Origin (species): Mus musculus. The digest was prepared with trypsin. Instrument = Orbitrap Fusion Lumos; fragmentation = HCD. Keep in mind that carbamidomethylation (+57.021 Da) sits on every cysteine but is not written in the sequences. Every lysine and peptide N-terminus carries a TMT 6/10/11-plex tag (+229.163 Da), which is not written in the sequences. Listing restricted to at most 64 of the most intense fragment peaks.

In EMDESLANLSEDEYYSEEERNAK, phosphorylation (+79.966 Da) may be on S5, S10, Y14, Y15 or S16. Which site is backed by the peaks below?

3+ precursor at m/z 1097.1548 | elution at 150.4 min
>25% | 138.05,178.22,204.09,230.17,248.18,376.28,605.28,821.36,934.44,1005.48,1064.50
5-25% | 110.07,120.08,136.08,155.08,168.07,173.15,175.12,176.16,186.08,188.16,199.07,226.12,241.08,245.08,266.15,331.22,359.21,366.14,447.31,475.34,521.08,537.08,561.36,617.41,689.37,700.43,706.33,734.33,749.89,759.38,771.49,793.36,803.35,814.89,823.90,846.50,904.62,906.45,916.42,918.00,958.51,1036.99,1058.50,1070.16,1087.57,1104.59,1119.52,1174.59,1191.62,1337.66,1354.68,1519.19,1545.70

site: S10 | peptide: EMDESLANLS(ph)EDEYYSEEERNAK. A fit to y10^2 at 759.38 and y11^2 at 823.90 is obtained with S10 and not with Y14. The evidence from b5 at 821.36, b6 at 934.44 and b7 at 1005.48 fits S10 and not S5. Checked against y10^2 at 759.38, y11^2 at 823.90 and y9 at 1354.68: S10 fits, no fit for Y15.

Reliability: confident, 99%
Fragment annotation:
- 376.28: y1
- 447.31: y2
- 561.36: y3
- 846.50: y5
- 1104.59: y7
- 1191.62: y8
- 1354.68: y9
- 759.38: y10^2
- 823.90: y11^2
- 359.21: b1
- 605.28: b3
- 734.33: b4
- 821.36: b5
- 934.44: b6
- 1005.48: b7
- 1119.52: b8
- 700.43: y4-NH3
- 958.51: y6-NH3
- 1087.57: y7-NH3
- 1174.59: y8-NH3
- 1337.66: y9-NH3
- 814.89: y11-H2O^2
- 1036.99: y15-H3PO4^2
- 803.35: b5-H2O
- 916.42: b6-H2O
- 1545.70: b12-H3PO4
- 331.22: a1
- 706.33: a4
- 793.36: a5
- 906.45: a6
- 1064.50: prec-H3PO4^3
- 245.08: internal-DE
- 136.08: imm(Y)
- 230.17: whole tag